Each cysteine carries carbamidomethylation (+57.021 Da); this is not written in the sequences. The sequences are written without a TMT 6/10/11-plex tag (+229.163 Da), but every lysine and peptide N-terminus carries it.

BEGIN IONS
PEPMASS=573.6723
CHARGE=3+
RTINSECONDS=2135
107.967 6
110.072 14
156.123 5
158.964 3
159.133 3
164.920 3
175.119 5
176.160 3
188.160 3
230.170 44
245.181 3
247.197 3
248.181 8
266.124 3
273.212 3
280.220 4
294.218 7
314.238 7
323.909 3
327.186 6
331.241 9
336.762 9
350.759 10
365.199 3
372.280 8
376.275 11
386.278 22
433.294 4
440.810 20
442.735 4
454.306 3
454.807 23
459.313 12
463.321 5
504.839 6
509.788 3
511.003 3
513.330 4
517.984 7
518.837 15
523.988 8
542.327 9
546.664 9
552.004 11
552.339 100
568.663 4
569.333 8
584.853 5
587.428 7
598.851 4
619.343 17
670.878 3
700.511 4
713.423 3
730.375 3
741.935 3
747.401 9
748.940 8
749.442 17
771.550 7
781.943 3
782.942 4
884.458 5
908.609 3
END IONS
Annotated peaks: {"precursor-CH4SO+++": 552.34, "intact tag": 230.17, "b4++": 454.81, "b3++": 386.28, "y3-CH4SO": 619.34, "b5++": 518.84, "immonium H": 110.07, "y2-CH4SO": 459.31, "y1": 376.28, "b2++": 350.76, "y4-CH4SO": 747.40, "b3": 771.55, "b1++": 294.22, "b1": 587.43, "y5-CH4SO": 884.46, "b2": 700.51, "b6++": 598.85, "b4": 908.61}
Peptide candidates: {"KLAHQCM(+15.99)K": "confident, 99%"}
Modified residues: oxidation on M7 | Calculated monoisotopic mass: 1717.9940 Da | Cleavages seen: 7 of 7 | Protein's organism: Mus musculus

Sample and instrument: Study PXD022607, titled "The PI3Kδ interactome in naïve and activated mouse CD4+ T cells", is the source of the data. Organism(s): Mus musculus. Conditions of this sample: material: CD4+ T cell blasts; extract: streptavidin affinity purification; mixed: p110δ-AviTag vs control pull-down, unstimulated vs TCR-stimulated. Digested with trypsin. Mass spectrometer Q Exactive Plus, fragmentation HCD.